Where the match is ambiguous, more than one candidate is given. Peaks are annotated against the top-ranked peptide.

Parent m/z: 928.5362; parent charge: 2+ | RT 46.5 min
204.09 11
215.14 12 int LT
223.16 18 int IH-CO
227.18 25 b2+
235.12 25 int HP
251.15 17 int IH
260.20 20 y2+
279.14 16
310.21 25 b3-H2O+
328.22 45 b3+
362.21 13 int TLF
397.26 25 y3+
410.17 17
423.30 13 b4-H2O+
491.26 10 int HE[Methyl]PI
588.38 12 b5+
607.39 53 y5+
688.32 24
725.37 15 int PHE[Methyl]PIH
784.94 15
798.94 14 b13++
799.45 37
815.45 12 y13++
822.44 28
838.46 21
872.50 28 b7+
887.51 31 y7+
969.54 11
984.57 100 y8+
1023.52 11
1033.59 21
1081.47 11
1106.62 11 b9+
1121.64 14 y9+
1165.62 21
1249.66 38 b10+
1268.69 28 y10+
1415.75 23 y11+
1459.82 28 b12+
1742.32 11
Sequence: LLTLFFHPHE[Methyl]PIHIK
Estimated probability: 0.90
Close rivals: none close
Mods: methylation on E10 | Molecular formula: C92H138N22O19 | Share of listed intensity explained: 72% | Cleavages seen: 11 of 14 | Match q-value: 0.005 | Measured neutral mass: 1855.058 Da | Order not shown by the fragments: P11-I12, I14-K15

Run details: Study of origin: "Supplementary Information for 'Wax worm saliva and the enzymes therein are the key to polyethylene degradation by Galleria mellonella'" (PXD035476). The sample comes from Galleria mellonella. Sample details: material: saliva; time: larva; medium: beeswax. For digestion, trypsin was used. MS/MS acquired on Q Exactive HF.